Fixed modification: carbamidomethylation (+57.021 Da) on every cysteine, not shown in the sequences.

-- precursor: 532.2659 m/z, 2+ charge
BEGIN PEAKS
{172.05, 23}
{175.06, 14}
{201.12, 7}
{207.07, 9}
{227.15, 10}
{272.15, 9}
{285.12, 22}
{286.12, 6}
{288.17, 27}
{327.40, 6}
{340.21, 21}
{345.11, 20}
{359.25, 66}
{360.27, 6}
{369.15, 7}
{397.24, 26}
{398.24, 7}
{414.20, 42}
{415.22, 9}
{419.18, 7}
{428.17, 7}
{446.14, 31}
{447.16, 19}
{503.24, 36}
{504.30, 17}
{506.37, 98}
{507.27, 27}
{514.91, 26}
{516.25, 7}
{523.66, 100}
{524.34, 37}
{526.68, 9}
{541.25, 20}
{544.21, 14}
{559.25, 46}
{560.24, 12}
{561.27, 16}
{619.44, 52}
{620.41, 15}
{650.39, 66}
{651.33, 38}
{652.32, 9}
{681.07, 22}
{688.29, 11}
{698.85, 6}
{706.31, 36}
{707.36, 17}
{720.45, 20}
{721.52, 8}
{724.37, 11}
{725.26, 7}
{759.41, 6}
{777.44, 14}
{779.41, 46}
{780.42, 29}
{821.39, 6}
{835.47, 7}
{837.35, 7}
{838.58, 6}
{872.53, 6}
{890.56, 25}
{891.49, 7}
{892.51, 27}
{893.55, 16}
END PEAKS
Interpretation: GNLEFYLAH, near certain
Theoretical neutral mass: 1062.5134 Da
Mass error: +3.6 ppm
Intensity explained: 42%
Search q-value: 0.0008
Species: Cutibacterium granulosum
Matched peaks: 172.05 = b2; 227.15 = y2; 285.12 = b3; 340.21 = y3; 397.24 = b4-NH3; 398.24 = b4-NH3 isotope; 414.20 = b4; 415.22 = b4 isotope; 503.24 = y4; 523.66 = precursor-H2O^2; 544.21 = b5-NH3; 561.27 = b5; 650.39 = y5; 706.31 = b6-H2O; 707.36 = b6-H2O isotope; 724.37 = b6; 725.26 = b6 isotope; 779.41 = y6; 780.42 = y6 isotope; 837.35 = b7; 892.51 = y7; 893.55 = y7 isotope

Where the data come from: This sample is of Cutibacterium granulosum DSM 20700 origin. Proteolysis was carried out with trypsin. Acquired on Orbitrap Fusion Lumos with CID. Fragments were measured at unit resolution, so match them within 0.5 m/z.